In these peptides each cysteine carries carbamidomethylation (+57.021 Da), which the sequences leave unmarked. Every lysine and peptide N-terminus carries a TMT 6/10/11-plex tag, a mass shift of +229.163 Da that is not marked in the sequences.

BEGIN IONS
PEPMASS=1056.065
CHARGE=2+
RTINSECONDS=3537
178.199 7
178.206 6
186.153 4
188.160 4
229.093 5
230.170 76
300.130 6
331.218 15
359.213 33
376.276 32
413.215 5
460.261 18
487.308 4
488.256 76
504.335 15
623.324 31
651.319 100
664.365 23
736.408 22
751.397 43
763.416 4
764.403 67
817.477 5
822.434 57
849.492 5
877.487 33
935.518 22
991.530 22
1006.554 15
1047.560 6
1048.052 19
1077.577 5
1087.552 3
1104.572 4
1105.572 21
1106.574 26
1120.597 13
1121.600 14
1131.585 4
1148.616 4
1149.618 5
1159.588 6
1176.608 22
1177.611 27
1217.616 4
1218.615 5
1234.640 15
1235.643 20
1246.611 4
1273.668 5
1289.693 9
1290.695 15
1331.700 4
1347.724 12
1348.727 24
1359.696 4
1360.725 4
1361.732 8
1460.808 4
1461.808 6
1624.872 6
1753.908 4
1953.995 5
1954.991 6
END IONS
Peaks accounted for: 376.28 -> y1 +K; 504.34 -> y2 +Q; 664.37 -> y3 +C; 751.40 -> y4 +S; 822.43 -> y5 +A; 935.52 -> y6 +I; 1006.55 -> y7 +A; 1120.60 -> y8 +N; 1234.64 -> y9 +N; 1347.72 -> y10 +L; 1460.81 -> y11 +I; 359.21 -> b1 +E; 488.26 -> b2 +E; 651.32 -> b3 +Y; 764.40 -> b4 +I; 877.49 -> b5 +L; 991.53 -> b6 +N; 1105.57 -> b7 +N; 1176.61 -> b8 +A; 1289.69 -> b9 +I; 1360.73 -> b10 +A; 487.31 -> y2-NH3; 1217.62 -> y9-NH3; 1087.55 -> b7-H2O; 1159.59 -> b8-NH3; 331.22 -> a1; 460.26 -> a2; 623.32 -> a3; 736.41 -> a4; 849.49 -> a5; 1077.58 -> a7; 1148.62 -> a8; 1047.56 -> prec-NH3^2; 229.09 -> NN internal; 300.13 -> NNA internal; 413.22 -> LNNA internal; 230.17 -> cleaved tag; 1106.57 -> b7 13C; 1121.60 -> y8 13C; 1149.62 -> a8 13C; 1177.61 -> b8 13C; 1218.62 -> y9-NH3 13C; 1235.64 -> y9 13C; 1461.81 -> y11 13C
Possible peptides: {"EEYILNNAIASCQK": "99%"}
Share of listed intensity explained: 87%; Backbone bonds with an ion: 13 of 13; Protein match: 3-hydroxyisobutyryl-CoA hydrolase, mitochondrial (Hibch, Q8QZS1); Location: 119-132; Measured neutral mass: 2110.115 Da

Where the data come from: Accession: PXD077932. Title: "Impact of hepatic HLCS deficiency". organism=Mus musculus. Recorded for this sample: run type: fraction series; material: liver; genotype: Hlcs floxed; time: 24 h fasted; tmt mix: eGFP-injected control and iCre-injected Hlcs liver knockout; fraction: 3. Proteolytic enzyme: trypsin. Spectra from Orbitrap Fusion Lumos, fragmentation method HCD.